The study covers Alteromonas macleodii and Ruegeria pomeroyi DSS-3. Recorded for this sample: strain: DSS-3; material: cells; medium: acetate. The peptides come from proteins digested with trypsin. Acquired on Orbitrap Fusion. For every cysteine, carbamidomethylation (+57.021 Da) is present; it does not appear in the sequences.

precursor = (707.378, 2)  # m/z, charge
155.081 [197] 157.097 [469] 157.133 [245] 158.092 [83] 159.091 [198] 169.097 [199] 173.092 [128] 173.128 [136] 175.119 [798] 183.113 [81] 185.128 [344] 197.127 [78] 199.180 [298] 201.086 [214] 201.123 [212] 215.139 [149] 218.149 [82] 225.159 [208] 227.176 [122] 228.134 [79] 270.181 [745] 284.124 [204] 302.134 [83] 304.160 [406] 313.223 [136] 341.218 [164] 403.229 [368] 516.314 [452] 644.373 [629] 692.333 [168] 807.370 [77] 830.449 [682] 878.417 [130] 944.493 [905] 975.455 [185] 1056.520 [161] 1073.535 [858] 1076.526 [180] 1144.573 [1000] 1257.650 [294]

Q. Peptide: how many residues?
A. 12 residues.

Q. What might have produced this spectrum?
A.
#1 GVLAENWQLVER - 0.99

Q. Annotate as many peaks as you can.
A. 157.097 is b2; 157.133 is internal-LA-CO; 158.092 is y1-NH3; 159.091 is imm. W; 173.092 is internal-AE-CO; 175.119 is y1; 185.128 is internal-LA; 201.086 is internal-AE; 270.181 is b3; 304.160 is y2; 313.223 is a4; 341.218 is b4; 403.229 is y3; 516.314 is y4; 644.373 is y5; 830.449 is y6; 944.493 is y7; 1073.535 is y8; 1144.573 is y9; 1257.650 is y10

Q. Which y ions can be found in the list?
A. y1, y2, y3, y4, y5, y6, y7, y8, y9 and y10.

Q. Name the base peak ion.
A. m/z 1144.573: y9, the last 9 residues (AENWQLVER), charge 1+.

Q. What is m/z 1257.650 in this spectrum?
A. The peak at m/z 1257.650 is y10: the last 10 residues (LAENWQLVER), charge 1+.

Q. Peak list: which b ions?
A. b2, b3 and b4.